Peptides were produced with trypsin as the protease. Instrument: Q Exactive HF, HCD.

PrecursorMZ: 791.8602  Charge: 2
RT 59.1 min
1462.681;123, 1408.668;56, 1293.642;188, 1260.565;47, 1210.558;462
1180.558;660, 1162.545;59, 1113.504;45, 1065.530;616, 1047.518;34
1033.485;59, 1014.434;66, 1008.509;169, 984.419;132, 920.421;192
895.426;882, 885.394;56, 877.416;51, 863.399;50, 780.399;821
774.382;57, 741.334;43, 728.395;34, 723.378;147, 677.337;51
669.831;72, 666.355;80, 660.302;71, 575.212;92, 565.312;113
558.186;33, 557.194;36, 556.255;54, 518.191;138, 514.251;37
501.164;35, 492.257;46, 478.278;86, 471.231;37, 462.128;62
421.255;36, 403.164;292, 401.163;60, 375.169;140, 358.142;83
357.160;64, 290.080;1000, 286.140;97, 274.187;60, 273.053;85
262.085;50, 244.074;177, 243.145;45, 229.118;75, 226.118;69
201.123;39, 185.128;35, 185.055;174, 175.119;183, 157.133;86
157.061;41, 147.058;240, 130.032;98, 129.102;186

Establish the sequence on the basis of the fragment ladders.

The precursor has m/z 791.8602 and charge 2+, which gives a neutral mass of 1581.706 Da.

Reading the y ions from the C-terminus, with water plus a proton (19.018) as the start:
y1 175.119: +156.101 = R
y2 274.187: +99.068 = V
y3 421.255: +147.068 = F
y4 478.278: +57.023 = G
y5 565.312: +87.034 = S
y6 666.355: +101.043 = T
y7 723.378: +57.023 = G
y8 780.399: +57.021 = G
y9 895.426: +115.027 = D
y10 1008.509: +113.083 = L/I
y11 1065.530: +57.021 = G
y12 1180.558: +115.028 = D
y13 1293.642: +113.084 = L/I
y14 1408.668: +115.026 = D
From the final y ion to the whole peptide (MH+): 174.05 = tentatively S + S

The b series goes from the N-terminus, and its starting value is a proton (1.007):
b2 290.080: +289.073 = a gap that may be C(+57.02) + E (this step gives no order)
b3 403.164: +113.084 = L/I
b4 518.191: +115.027 = D
b5 575.212: +57.021 = G

Reading, N- to C-terminus: {174.05}DLDGLDGGTSGFVR (unresolved stretches are given as masses). Read L as L or I.

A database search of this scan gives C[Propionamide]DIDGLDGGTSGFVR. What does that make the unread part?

174.05: C[Propionamide], 174.046 by calculation
The peptide's calculated mass is 1581.709 Da.

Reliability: high
Ions assigned: 147.058 -> a1 | 175.119 -> y1 | 201.123 -> int DI-28 | 229.118 -> int DI | 262.085 -> a2 | 274.187 -> y2 | 286.140 -> int IDG | 290.080 -> b2 | 375.169 -> a3 | 401.163 -> int DIDG | 403.164 -> b3 | 421.255 -> y3 | 478.278 -> y4 | 518.191 -> b4 | 565.312 -> y5 | 575.212 -> b5 | 666.355 -> y6 | 723.378 -> y7 | 780.399 -> y8 | 877.416 -> y9-18 | 895.426 -> y9 | 1008.509 -> y10 | 1047.518 -> y11-18 | 1065.530 -> y11 | 1162.545 -> y12-18 | 1180.558 -> y12 | 1293.642 -> y13 | 1408.668 -> y14